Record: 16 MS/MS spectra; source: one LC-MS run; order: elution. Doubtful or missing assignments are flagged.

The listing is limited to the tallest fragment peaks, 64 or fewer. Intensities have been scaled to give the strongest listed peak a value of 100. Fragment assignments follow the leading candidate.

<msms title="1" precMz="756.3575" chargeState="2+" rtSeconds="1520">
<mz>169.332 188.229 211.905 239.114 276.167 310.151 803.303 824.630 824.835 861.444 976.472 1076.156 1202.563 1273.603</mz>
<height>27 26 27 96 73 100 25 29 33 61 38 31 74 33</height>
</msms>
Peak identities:
276.167 → y2 +TR
861.444 → y8
976.472 → y9 +N[Deamidated]
1202.563 → y11 +PE
1273.603 → y12 +A
239.114 → b2 +TH
310.151 → b3 +A
First choice: THAPEN[Deamidated]AQLTGDTR (90%)

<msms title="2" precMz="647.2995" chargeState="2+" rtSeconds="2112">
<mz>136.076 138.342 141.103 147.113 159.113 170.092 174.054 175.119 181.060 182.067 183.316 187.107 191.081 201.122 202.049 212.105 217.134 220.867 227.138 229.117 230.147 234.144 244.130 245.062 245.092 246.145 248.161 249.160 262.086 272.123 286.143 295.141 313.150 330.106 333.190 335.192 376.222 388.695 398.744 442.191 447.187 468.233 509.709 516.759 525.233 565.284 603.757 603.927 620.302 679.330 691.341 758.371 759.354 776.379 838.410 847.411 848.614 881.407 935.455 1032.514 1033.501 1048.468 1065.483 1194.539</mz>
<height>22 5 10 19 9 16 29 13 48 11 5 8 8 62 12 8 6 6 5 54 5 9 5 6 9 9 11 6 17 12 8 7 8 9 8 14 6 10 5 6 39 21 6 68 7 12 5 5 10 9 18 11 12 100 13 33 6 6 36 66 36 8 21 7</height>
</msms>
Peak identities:
147.113 → y1 +K
234.144 → y2 +S
335.192 → y3 +T
565.284 → y5 +TE
679.330 → y6 +N
776.379 → y7 +P
388.695 → y7(2+)
847.411 → y8 +A
1065.483 → y9 +W[Dioxidation]
1194.539 → y10 +E
229.117 → b2 +VE
447.187 → b3 +W[Dioxidation]
758.371 → y7-H2O
759.354 → y7-NH3
1048.468 → y9-NH3
201.122 → a2
295.141 → internal-PNT-H2O
313.150 → internal-PNT
442.191 → internal-PNTE
First choice: VEW[Dioxidation]APNTETSK (90%)

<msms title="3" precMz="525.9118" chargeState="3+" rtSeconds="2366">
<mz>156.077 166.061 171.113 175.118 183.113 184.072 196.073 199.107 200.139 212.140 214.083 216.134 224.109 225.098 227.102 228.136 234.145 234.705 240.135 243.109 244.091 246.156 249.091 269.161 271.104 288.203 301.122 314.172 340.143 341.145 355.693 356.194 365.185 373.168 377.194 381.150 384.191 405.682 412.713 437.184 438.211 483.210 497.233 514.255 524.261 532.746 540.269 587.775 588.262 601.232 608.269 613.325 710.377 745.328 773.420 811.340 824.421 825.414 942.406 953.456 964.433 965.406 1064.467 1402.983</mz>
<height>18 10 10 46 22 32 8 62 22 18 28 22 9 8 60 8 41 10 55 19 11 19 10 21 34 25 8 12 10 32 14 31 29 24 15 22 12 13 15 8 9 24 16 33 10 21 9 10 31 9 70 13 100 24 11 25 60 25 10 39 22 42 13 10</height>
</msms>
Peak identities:
234.145 → y2 +SK
365.185 → y3 +M
608.269 → y6 +GAD
745.328 → y7 +H
373.168 → y7(2+)
965.406 → y9 +GY
483.210 → y9(2+)
1064.467 → y10 +V
532.746 → y10(2+)
214.083 → b3 +S[Dehydrated]GS
271.104 → b4 +G
384.191 → b5 +I
216.134 → y2-H2O
587.775 → y11-H2O(2+)
588.262 → y11-NH3(2+)
196.073 → b3-H2O
243.109 → a4
356.194 → a5
244.091 → internal-GAD
381.150 → internal-HGAD
First choice: S[Dehydrated]GSGIQVGYHGADMSK (45%) or SGS[Dehydrated]GIQVGYHGADMSK (45%)
These differ only in where the modification sits.

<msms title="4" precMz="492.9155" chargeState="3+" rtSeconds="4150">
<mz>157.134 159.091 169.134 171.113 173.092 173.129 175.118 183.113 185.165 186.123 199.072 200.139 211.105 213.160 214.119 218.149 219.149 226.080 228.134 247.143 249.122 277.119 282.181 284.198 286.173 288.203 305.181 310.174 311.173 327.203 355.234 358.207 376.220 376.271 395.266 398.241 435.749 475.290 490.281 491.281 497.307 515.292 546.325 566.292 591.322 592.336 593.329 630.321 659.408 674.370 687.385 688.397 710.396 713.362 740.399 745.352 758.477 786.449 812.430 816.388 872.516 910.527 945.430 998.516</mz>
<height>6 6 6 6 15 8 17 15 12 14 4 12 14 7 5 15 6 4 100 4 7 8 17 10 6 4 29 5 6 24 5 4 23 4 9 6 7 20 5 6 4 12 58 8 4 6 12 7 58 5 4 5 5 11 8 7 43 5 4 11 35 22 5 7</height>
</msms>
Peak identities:
175.118 → y1 +R
515.292 → y5
630.321 → y6 +D
745.352 → y7 +D
816.388 → y8 +A
945.430 → y9 +E
173.092 → b2 +TA
286.173 → b3 +I
358.207 → y3-NH3
First choice: TAIVFEADDGT[Dehydrated]VTR (25%) or TAIVFEADDGTVT[Dehydrated]R (10%)
These differ only in where the modification sits.

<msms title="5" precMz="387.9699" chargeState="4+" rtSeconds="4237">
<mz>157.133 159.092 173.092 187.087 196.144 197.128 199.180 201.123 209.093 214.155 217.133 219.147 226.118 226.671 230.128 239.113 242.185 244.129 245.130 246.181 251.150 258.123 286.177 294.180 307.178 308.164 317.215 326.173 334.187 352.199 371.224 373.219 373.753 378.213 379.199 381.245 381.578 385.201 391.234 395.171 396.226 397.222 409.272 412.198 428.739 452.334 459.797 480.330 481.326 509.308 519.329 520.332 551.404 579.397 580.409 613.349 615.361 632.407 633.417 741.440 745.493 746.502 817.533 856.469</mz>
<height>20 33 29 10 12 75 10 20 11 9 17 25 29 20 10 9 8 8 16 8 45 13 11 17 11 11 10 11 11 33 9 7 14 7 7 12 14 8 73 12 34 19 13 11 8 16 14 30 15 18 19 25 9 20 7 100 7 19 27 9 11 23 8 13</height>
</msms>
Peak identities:
613.349 → y5
307.178 → y5(2+)
741.440 → y6 +K
371.224 → y6(2+)
856.469 → y7 +D
428.739 → y7(2+)
251.150 → b2 +LH
352.199 → b3 +T
334.187 → b3-H2O
385.201 → internal-PMR
First choice: LHTLDIDKPMRPL (85%)

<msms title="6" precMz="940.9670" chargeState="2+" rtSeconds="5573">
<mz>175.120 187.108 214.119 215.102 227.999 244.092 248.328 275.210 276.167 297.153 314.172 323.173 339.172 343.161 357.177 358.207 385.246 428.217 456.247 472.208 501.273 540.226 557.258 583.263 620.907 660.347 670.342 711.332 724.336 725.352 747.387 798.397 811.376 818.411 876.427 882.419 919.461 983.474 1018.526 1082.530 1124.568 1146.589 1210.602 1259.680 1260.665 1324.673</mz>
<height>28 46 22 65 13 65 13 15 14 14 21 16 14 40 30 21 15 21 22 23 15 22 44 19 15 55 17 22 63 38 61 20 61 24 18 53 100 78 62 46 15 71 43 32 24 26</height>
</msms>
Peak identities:
175.120 → y1 +R
276.167 → y2 +T
724.336 → y6
811.376 → y7 +S
882.419 → y8 +A
983.474 → y9 +T
1082.530 → y10 +V
1210.602 → y11 +Q
215.102 → b2 +DV
314.172 → b3 +V
428.217 → b4 +N
557.258 → b5 +E
670.342 → b6 +L
798.397 → b7 +Q
660.347 → y6-CH4SO
818.411 → y8-CH4SO
919.461 → y9-CH4SO
1146.589 → y11-CH4SO
1259.680 → y12-CH4SO
540.226 → b5-NH3
187.108 → a2
214.119 → internal-VN
244.092 → internal-NE
343.161 → internal-VNE
357.177 → internal-NEL
456.247 → internal-VNEL
First choice: DVVNELQVTASPGFM[Oxidation]TR via the M+1 peak (70%) or DVVNELQVTASP[Oxidation]GFMTR via the M+1 peak (25%)
These differ only in where the modification sits.

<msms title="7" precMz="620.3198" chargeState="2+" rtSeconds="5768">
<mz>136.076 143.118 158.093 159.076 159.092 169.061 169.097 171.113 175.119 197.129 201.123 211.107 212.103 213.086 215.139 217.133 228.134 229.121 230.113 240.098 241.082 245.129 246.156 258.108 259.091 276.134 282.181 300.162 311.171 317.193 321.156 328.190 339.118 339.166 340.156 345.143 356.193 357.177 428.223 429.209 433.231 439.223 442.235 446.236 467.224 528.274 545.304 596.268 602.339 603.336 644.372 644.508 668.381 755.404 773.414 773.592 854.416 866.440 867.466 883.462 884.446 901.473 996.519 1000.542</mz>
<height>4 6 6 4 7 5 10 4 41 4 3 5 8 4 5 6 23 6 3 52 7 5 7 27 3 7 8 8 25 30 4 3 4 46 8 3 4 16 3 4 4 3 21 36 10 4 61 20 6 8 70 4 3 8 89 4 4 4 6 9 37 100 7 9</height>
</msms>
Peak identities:
175.119 → y1 +R
246.156 → y2 +A
317.193 → y3 +A
446.236 → y4 +E
545.304 → y5 +V
644.372 → y6 +V
773.414 → y7 +E
901.473 → y8 +Q
1000.542 → y9 +V
169.061 → b2 +AN[Ammonia-loss]
240.098 → b3 +A
339.166 → b4 +V
467.224 → b5 +Q
596.268 → b6 +E
158.093 → y1-NH3
428.223 → y4-H2O
429.209 → y4-NH3
528.274 → y5-NH3
755.404 → y7-H2O
883.462 → y8-H2O
884.446 → y8-NH3
442.235 → y8-H2O(2+)
321.156 → b4-H2O
212.103 → a3
311.171 → a4
143.118 → internal-AV-CO
171.113 → internal-AV
228.134 → internal-VQ
230.113 → internal-QE-CO
258.108 → internal-QE
357.177 → internal-VQE
First choice: AN[Ammonia-loss]AVQEVVEAAR (70%)

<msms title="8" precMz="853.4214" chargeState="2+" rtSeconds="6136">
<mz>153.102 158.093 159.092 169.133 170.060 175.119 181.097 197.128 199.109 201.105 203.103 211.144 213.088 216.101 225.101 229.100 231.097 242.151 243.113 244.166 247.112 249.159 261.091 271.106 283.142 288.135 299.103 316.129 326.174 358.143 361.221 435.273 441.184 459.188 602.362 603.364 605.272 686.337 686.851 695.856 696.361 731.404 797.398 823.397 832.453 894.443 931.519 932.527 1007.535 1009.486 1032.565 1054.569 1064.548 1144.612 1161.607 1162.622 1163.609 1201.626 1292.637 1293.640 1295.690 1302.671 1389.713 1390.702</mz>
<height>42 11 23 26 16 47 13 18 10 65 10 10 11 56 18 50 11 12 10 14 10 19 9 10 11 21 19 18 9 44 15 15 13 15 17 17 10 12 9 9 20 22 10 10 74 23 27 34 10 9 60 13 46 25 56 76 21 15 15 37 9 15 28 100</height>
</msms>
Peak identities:
175.119 → y1 +R
361.221 → y3 +SV
602.362 → y5 +QI
731.404 → y6 +E
832.453 → y7 +T
931.519 → y8 +V
1032.565 → y9 +T
1161.607 → y10 +E
1389.713 → y12 +PM
316.129 → b2 +WE
158.093 → y1-NH3
686.851 → y12-NH3(2+)
288.135 → a2
358.143 → internal-EPM
459.188 → internal-PMET
159.092 → imm. W
603.364 → y5 M+1
932.527 → y8 M+1
First choice: WEPMETVTEQISVR via the M+1 peak (99%)

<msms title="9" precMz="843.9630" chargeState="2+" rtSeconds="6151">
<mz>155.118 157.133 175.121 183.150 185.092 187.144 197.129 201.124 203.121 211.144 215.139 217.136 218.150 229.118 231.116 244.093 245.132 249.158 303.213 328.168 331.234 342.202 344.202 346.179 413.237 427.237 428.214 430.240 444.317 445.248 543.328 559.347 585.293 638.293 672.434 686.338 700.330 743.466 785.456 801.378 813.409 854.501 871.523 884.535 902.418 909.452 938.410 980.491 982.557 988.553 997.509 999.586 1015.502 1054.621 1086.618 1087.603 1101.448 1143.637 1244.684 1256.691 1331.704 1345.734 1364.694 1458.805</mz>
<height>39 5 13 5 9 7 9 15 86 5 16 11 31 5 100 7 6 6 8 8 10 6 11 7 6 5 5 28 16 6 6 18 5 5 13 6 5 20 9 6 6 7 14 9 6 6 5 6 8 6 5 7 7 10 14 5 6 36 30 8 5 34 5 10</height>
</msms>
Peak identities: -
First choice: unassigned

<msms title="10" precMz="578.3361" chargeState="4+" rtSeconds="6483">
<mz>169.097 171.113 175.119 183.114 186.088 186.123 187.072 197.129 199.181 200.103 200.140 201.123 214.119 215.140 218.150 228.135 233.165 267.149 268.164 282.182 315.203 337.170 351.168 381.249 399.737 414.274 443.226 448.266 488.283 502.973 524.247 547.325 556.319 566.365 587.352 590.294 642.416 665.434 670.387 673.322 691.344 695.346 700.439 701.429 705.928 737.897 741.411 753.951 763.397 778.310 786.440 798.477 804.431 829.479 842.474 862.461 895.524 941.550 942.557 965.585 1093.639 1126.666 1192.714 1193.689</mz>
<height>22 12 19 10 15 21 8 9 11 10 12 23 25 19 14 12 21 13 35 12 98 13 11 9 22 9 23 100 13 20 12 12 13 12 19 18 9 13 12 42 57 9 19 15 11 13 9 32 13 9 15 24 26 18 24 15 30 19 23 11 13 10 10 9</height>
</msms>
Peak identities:
218.150 → y2 +AK
315.203 → y3 +P
414.274 → y4 +V
670.387 → y6 +QQ
842.474 → y8 +TA
941.550 → y9 +V
1126.666 → y10 +K[Carbamidomethyl]
753.951 → y14(2+)
502.973 → y14(3+)
186.123 → b2 +KG
443.226 → b5 +AGE
590.294 → b6 +F
691.344 → b7 +T
804.431 → b8 +L
200.140 → y2-H2O
201.123 → y2-NH3
169.097 → b2-NH3
673.322 → b7-H2O
337.170 → b7-H2O(2+)
186.088 → internal-GAG
268.164 → internal-LPG
381.249 → internal-LPGL
566.365 → internal-PGLLK[Carbamidomethyl]
665.434 → internal-PGLLK[Carbamidomethyl]V
First choice: KGAGEFTLPGLLK[Carbamidomethyl]VTAQQVPAK (90%)

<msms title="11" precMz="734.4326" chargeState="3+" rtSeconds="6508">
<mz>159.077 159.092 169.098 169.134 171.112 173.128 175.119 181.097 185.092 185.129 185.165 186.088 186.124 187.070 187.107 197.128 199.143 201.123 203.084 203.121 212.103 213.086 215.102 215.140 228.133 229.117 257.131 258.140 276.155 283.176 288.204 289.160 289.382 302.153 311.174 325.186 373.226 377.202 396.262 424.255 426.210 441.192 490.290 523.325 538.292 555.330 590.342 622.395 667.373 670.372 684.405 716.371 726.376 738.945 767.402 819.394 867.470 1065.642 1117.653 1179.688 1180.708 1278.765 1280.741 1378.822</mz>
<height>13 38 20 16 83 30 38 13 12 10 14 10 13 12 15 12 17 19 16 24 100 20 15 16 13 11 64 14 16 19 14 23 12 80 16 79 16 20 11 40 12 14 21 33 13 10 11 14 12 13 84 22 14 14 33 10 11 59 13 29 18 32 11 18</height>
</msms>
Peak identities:
684.405 → y6
1065.642 → y9 +PK[Carbamidomethyl]V
1179.688 → y10 +N
590.342 → y10(2+)
1278.765 → y11 +V
738.945 → y13(2+) +VV
171.112 → b2 +VA
302.153 → b3 +M
667.373 → y6-NH3
311.174 → internal-VPN
325.186 → internal-PNI
424.255 → internal-VPNI
523.325 → internal-PNIVV
622.395 → internal-PNIVVV
First choice: VAMVPNIVVVNPK[Carbamidomethyl]VPVNNIK (40%)

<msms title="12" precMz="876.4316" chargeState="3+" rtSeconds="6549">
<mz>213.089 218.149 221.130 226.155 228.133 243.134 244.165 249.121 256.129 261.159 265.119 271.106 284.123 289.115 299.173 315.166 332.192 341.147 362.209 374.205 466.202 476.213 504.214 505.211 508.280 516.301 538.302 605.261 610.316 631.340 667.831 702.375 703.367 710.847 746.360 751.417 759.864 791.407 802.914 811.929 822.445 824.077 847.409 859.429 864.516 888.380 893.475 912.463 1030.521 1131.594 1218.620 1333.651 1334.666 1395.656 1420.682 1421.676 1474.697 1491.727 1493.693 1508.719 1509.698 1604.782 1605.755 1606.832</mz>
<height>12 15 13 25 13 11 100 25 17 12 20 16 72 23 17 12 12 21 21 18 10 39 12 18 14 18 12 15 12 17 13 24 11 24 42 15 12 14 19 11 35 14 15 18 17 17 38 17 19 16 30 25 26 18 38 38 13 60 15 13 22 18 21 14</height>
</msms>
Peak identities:
538.302 → y4
751.417 → y6 +NV
822.445 → y7 +A
893.475 → y8 +A
1131.594 → y10 +TH
1218.620 → y11 +S
1333.651 → y12 +N[Deamidated]
1420.682 → y13 +S
710.847 → y13(2+)
1491.727 → y14 +A
746.360 → y14(2+)
1604.782 → y15 +I
802.914 → y15(2+)
256.129 → b3 +SAP
1474.697 → y14-NH3
228.133 → a3
284.123 → internal-PAD
341.147 → internal-PADG
362.209 → internal-TFL
605.261 → internal-PADGYT
1421.676 → y13 M+1
First choice: SAPADGYTFLIASN[Deamidated]STHAANVSLYR (90%)

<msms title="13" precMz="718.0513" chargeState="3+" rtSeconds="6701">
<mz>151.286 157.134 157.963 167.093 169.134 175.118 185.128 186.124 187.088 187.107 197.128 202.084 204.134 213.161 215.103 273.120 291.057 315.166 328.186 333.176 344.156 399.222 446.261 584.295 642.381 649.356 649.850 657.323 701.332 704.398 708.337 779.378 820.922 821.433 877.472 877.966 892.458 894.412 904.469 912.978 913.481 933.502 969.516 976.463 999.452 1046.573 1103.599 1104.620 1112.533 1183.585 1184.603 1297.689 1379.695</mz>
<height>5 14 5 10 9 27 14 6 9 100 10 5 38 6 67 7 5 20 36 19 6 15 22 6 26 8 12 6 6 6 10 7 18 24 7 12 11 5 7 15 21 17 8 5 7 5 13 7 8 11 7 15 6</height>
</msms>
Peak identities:
204.134 → y2 +GK
333.176 → y3 +E
167.093 → y3(2+)
446.261 → y4 +L
642.381 → y6 +PV
933.502 → y9 +SGF
1103.599 → y11 +GI
1297.689 → y12 +H[Carbamidomethyl]
649.356 → y12(2+)
820.922 → y15(2+) +SQQ
877.472 → y16(2+) +L
912.978 → y17(2+) +A
969.516 → y18(2+) +I
215.103 → b2 +DV
328.186 → b3 +I
399.222 → b4 +A
186.124 → y2-H2O
315.166 → y3-H2O
904.469 → y17-NH3(2+)
187.107 → a2
157.134 → internal-IA-CO
169.134 → internal-PV-CO
185.128 → internal-IA
197.128 → internal-PV
213.161 → internal-VI
344.156 → internal-SQQ
877.966 → y16(2+) M+1
913.481 → y17(2+) M+1
First choice: DVIALSQQH[Carbamidomethyl]GISGFPVLEGK (75%)

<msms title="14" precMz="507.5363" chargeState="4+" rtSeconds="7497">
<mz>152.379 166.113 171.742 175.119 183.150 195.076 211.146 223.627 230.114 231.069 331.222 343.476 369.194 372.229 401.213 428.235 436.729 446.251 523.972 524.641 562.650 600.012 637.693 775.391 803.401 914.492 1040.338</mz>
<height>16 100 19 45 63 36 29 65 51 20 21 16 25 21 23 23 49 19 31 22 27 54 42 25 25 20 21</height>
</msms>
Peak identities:
175.119 → y1 +R
331.222 → y2 +R
166.113 → y2(2+)
446.251 → y3 +N[Deamidated]
223.627 → y3(2+)
372.229 → y6(2+) +ALL
523.972 → y13(3+)
600.012 → y15(3+) +ID
230.114 → b2 +TQ
428.235 → y3-H2O
First choice: TQIDTVDRELLALLN[Deamidated]RR (65%)

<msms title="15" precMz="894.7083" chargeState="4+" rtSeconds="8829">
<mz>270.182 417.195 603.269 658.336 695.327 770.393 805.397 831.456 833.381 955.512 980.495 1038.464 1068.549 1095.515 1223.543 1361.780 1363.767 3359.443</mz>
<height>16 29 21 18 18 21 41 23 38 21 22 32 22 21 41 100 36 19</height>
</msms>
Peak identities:
1361.780 → y13
831.456 → y16(2+) +DGK
955.512 → y18(2+) +TF
658.336 → b5
805.397 → b6 +F
1223.543 → b10
603.269 → b10-H2O(2+)
695.327 → b12-H2O(2+)
First choice: RLDSWFSN[Deamidated]SELAASTTFDGKPGPGELALLEPLR (50%) or RLDSWFSNSELAASTTFDGKPGPGELALLEPLR via the M+1 peak (10%)
Deamidation and a 13C precursor both add about 1 Da.

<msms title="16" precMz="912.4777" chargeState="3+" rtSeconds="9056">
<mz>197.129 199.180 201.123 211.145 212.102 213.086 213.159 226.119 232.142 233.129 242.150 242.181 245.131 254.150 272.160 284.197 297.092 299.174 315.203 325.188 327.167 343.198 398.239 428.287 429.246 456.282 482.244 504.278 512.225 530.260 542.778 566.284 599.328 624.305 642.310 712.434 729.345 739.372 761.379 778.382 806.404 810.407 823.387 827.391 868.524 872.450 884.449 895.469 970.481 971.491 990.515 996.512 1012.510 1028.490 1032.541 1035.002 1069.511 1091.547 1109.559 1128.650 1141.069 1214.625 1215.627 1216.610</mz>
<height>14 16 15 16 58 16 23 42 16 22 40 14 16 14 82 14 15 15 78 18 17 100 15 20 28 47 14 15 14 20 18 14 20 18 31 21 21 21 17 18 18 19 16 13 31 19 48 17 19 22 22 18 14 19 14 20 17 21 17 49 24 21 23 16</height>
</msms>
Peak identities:
315.203 → y3 +PAK
429.246 → y4 +N
712.434 → y7 +IAV
868.524 → y9 +GV
1128.650 → y11 +PY
970.481 → y18(2+)
272.160 → b3 +TGL
343.198 → b4 +A
456.282 → b5 +I
990.515 → b10
1215.627 → b12 +PQ
201.123 → y2-NH3
254.150 → b3-H2O
325.188 → b4-H2O
428.287 → a5
242.150 → internal-GLA
284.197 → internal-AIV
299.174 → internal-LQG
398.239 → internal-VLQG
First choice: TGLAIVLQGDPQMFNPYGVIAVNPAK plus a sodium ion in place of a proton (+21.982 Da), site not determined (40%)

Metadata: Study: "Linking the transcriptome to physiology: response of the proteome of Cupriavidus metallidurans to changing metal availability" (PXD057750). The sample derives from Cupriavidus metallidurans CH34. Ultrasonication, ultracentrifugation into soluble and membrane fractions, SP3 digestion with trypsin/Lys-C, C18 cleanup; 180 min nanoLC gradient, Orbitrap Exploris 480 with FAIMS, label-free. Digestion: trypsin. Instrument: Orbitrap Exploris 480, HCD.